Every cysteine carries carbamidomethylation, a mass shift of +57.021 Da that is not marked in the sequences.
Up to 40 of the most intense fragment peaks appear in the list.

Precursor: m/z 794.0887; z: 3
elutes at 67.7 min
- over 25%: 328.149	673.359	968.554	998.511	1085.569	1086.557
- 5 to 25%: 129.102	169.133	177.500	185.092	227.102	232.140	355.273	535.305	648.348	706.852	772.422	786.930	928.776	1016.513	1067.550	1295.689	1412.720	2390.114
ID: RK[+114.0429]ELEEVSPETPVVPATTQR - 90%
PTMs: a diglycine remnant of ubiquitin on K2
Molecular formula: C101H170N30O36
Calculated monoisotopic mass: 2379.2394 Da
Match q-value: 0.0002
Protein: Plectin (PLEC, Q15149)
Residues: 142-161
Taxon: Homo sapiens
Measured neutral mass: 2379.244 Da
Annotation: 185.092 int SP, 227.102 int PE, 328.149 int PET, 535.305 y10²⁺, 648.348 y12²⁺, 673.359 y6, 706.852 b11²⁺, 772.422 y7, 968.554 y9, 998.511 b7, 1067.550 b8-H2O, 1085.569 b8, 1295.689 y12, 1412.720 b11

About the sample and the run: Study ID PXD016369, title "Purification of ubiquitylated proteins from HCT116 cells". The sample is from Homo sapiens. The sample: strain: HCT116; material: cells; health: colon carcinoma; treatment: untreated; dose: 0 M; time: 0 min; extract: di-Gly peptide enrichment of TUBE-captured ubiquitylated proteins. Digestion of the proteins employed trypsin. The spectra were recorded on Q Exactive.